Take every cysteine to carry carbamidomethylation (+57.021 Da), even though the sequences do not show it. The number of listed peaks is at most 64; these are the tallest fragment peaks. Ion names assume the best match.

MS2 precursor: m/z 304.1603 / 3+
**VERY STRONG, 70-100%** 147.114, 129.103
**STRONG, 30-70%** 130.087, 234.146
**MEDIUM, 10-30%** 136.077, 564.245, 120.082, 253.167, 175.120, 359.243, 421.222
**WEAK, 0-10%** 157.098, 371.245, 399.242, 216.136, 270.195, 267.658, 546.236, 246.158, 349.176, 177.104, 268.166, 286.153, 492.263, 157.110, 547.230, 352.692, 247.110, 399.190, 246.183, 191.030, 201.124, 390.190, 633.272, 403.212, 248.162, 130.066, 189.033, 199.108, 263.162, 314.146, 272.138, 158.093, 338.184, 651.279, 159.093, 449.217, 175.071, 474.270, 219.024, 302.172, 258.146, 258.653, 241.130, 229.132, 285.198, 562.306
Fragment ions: 129.103 -> y1-H2O, 130.087 -> y1-NH3, 136.077 -> immonium Y, 147.114 -> y1, 216.136 -> y2-H2O, 234.146 -> y2, 253.167 -> b2-NH3, 270.195 -> b2, 286.153 -> int RE, 349.176 -> y3, 371.245 -> a3, 390.190 -> y6-H2O^2, 399.190 -> y6^2, 399.242 -> b3, 449.217 -> int REY, 562.306 -> b4, 564.245 -> int REYD
ID: IREYDSK
Estimated probability: 0.99
Error: +3.8 ppm
Intensity explained: 72%
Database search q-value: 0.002
Precursor neutral mass: 909.459 Da
Residues whose order the peaks leave open: none

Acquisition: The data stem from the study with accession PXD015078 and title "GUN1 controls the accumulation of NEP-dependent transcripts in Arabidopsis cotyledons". organism=Arabidopsis thaliana. Sample conditions: strain: Col-0; genotype: wild type; material: seedlings (cotyledons); treatment: lincomycin; time: 6 days after sowing; extract: soluble protein fraction. The digesting enzyme was trypsin. Acquisition instrument: Q Exactive.